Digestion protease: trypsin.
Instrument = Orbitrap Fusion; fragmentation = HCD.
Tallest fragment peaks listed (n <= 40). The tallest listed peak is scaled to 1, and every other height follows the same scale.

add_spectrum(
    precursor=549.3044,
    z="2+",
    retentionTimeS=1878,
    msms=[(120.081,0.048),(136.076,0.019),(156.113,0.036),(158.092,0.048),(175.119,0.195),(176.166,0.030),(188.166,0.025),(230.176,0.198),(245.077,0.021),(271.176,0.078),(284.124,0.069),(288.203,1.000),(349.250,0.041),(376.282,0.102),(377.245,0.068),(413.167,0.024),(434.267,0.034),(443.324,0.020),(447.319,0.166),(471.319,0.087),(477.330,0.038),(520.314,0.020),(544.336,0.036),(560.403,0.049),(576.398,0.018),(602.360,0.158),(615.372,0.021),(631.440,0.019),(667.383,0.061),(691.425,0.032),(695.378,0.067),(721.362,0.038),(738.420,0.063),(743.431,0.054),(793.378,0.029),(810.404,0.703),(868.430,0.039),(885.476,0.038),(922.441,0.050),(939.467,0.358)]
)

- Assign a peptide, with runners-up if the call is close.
  1. [TMT6plex]-FGNFDLR	probable

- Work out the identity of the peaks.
    120.081 immonium F
  158.092 y1-NH3
  175.119 y1
  271.176 y2-NH3
  288.203 y2
  349.250 a1
  377.245 b1
  434.267 b2
  520.314 a3
  667.383 a4
  695.378 b4
  721.362 y6
  793.378 b5-NH3
  810.404 b5

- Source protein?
  Integration host factor subunit alpha (ihfA, P0A6X9), residues 49 to 55.

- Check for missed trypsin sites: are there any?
  No missed sites.